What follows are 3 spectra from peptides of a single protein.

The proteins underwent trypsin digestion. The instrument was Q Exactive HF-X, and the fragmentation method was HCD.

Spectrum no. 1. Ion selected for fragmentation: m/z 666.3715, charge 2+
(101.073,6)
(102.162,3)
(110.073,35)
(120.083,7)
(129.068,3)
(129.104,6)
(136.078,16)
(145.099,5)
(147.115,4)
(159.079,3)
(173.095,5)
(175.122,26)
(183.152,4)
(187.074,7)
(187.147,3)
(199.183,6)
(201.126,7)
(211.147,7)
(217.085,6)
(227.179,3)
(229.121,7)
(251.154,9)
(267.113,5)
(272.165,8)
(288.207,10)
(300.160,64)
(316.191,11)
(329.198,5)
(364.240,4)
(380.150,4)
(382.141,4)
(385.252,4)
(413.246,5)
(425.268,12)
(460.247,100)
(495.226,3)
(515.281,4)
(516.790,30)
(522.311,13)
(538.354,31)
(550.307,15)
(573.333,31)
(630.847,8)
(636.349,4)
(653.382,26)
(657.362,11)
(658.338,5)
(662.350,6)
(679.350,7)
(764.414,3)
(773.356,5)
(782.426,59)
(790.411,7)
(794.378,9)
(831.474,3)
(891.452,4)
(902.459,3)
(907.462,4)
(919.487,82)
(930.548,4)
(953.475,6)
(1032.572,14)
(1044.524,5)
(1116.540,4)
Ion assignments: 460.25: y7^2; 919.49: y7; 300.16: b3; 782.43: y6; 110.07: immonium H; 538.35: y4; 573.33: y9^2; 516.79: y8^2; 175.12: y1; 653.38: y5; 550.31: b5; 1032.57: y8; 522.31: a5; 425.27: y3; 657.36: prec-H2O^2; 288.21: y2; 794.38: b7; 251.15: internal LH; 630.85: y10^2; 272.17: a3; 679.35: b6; 187.07: b2; 201.13: internal DL-CO; 229.12: internal DL; 199.18: internal LL-CO; 267.11: internal HE; 413.25: b4; 1044.52: b9; 382.14: internal HED; 364.24: internal LLH; 907.46: b8; 385.25: a4; 636.35: y5-NH3; 227.18: internal LL; 495.23: internal LHED; 764.41: y6-H2O; 159.08: a2; 902.46: y7-NH3
Suggested sequence: ADLLHEDLHIR
How sure: strong

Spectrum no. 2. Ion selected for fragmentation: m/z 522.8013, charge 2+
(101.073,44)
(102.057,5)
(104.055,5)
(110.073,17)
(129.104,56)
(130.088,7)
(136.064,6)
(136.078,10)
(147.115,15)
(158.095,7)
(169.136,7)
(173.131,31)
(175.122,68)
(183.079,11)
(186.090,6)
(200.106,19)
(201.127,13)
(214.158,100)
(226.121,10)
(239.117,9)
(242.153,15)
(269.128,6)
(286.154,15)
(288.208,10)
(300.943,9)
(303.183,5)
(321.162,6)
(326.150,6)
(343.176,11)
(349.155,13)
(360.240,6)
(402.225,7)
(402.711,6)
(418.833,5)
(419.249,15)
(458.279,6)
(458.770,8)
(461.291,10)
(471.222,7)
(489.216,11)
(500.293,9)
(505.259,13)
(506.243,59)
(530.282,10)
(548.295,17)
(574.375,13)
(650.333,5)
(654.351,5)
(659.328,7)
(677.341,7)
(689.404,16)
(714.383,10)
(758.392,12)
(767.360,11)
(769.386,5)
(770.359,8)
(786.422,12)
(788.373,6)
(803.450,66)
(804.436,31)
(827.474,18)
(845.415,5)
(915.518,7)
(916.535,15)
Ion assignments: 214.16: a2; 175.12: y1; 803.45: y7; 101.07: a1; 689.40: y6; 242.15: b2; 916.54: y8; 574.38: y5; 786.42: y7-NH3; 461.29: y4; 458.77: y8^2; 471.22: b4; 158.10: y1-NH3; 402.23: y7^2; 360.24: y3
Suggested sequence: (+57.02)-ALNDLTGKR
How sure: strong

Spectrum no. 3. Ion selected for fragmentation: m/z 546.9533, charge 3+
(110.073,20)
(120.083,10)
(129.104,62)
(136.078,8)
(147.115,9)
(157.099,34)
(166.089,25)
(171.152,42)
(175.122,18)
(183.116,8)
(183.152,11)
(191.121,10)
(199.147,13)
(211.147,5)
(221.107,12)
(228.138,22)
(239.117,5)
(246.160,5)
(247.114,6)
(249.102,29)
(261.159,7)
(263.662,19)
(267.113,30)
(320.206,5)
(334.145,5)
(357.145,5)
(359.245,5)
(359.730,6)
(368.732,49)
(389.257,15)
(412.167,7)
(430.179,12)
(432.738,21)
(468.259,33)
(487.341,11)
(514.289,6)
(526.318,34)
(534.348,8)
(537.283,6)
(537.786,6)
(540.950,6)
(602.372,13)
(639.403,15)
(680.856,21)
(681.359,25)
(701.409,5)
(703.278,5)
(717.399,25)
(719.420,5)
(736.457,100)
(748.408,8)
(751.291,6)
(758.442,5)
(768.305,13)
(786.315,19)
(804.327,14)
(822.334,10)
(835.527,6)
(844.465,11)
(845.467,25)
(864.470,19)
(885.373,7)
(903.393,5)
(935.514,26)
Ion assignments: 736.46: y6; 368.73: y6^2; 526.32: y4; 267.11: b2; 249.10: b2-H2O; 110.07: immonium H; 263.66: y4^2; 786.32: b7-H2O; 175.12: y1; 639.40: y5; 389.26: y3; 804.33: b7; 430.18: b3; 183.15: internal PL-CO; 136.08: immonium Y; 412.17: b3-H2O; 540.95: prec-H2O^3; 359.73: y6-H2O^2; 835.53: y7; 903.39: b8; 703.28: b6; 320.21: y5^2; 211.15: internal PL; 239.12: a2
Suggested sequence: EHYSEGTVPLHTLR
How sure: very strong

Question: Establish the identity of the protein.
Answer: Small ribosomal subunit protein uS3 (rpsC, A0A1D2KUI7, Brochothrix thermosphacta).

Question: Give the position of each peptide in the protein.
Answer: ADLLHEDLHIR (29-39), ALNDLTGKR (89-97), EHYSEGTVPLHTLR (165-178).

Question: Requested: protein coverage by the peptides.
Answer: They account for 34 of the protein's 220 residues (15%).